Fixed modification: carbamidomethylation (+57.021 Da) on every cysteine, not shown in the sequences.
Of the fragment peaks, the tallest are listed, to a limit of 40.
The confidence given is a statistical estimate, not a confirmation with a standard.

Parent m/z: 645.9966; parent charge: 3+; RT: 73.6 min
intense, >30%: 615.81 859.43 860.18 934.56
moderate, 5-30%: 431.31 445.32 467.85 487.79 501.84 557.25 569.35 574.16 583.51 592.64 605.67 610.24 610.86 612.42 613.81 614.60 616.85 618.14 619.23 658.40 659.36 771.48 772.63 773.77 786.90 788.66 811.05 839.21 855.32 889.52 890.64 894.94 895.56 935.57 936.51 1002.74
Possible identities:
- FAGDDRNLIYITCHLK (firm, 99%)
Mods: only the fixed ones | Elemental formula: C86H134N24O25S | Precursor error: +0.4 ppm | Intensity explained: 39% | Bonds covered: 9 of 15 | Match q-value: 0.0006 | From protein: Zona pellucida sperm-binding protein 3 (ZP3L2, A0A8V0ZDY9) | Residues: 303-318 | Organism: Gallus gallus
Labelled peaks:
ion	m/z
b8++	445.32
y7++	467.85
b9++	501.84
y4	557.25
b10++	583.51
y5	658.40
y5 isotope	659.36
y6	771.48
y6 isotope	772.63
y12++	773.77
b14++	839.21
y14++	859.43
b8	889.52
b8 isotope	890.64
y15++	894.94
y7	934.56
y7 isotope	935.57

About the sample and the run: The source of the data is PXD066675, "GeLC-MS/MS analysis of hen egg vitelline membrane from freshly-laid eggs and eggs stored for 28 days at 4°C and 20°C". The sample was prepared from Gallus gallus. Sample conditions: strain: Lohmann Tradition laying hens; material: egg vitelline membrane; time: 28 days storage; treatment: storage at 20 °C. enzyme=trypsin. The instrument used was LTQ Orbitrap Velos. Expect fragment mass errors of up to 0.5 m/z.